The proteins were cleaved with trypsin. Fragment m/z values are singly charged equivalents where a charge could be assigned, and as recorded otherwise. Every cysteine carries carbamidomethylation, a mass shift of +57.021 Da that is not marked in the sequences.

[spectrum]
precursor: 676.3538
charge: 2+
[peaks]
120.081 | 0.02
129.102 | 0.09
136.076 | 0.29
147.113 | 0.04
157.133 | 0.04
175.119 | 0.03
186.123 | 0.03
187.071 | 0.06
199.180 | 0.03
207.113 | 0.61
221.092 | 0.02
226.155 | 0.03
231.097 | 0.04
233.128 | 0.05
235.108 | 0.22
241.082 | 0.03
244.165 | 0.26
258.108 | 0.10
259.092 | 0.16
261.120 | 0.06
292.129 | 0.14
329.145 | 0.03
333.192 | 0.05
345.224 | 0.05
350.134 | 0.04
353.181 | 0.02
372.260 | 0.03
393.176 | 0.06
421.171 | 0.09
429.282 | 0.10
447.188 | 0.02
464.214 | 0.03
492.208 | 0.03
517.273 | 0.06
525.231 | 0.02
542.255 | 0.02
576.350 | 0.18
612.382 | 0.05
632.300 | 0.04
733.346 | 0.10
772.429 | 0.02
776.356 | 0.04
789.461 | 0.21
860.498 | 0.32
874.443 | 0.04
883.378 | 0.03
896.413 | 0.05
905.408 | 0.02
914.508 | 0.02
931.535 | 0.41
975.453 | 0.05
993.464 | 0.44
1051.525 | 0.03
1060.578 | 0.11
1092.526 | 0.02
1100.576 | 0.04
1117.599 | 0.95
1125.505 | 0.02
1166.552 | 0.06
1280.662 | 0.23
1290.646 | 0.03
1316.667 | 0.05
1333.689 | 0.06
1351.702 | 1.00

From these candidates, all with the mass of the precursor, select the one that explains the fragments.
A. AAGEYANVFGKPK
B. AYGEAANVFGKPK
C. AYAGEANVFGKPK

AYGEAANVFGKPK, choice B. How many b and y ions match? 11 for A, 16 for B and 12 for C.

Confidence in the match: 0.99
Labelled peaks:
mz,ion
147.113,y1
244.165,y2
372.260,y3
429.282,y4
576.350,y5
789.461,y7
860.498,y8
931.535,y9
1060.578,y10
1117.599,y11
1280.662,y12
235.108,b2
292.129,b3
421.171,b4
492.208,b5
776.356,b8
129.102,y1-18
226.155,y2-18
772.429,y7-17
914.508,y9-17
1100.576,y11-17
905.408,b9-18
207.113,a2
393.176,a4
464.214,a5
1351.702,precursor
186.123,int GK
187.071,int GE
221.092,int YG
258.108,int GEA
329.145,int GEAA
333.192,int FGK
350.134,int YGE
120.081,imm. F
136.076,imm. Y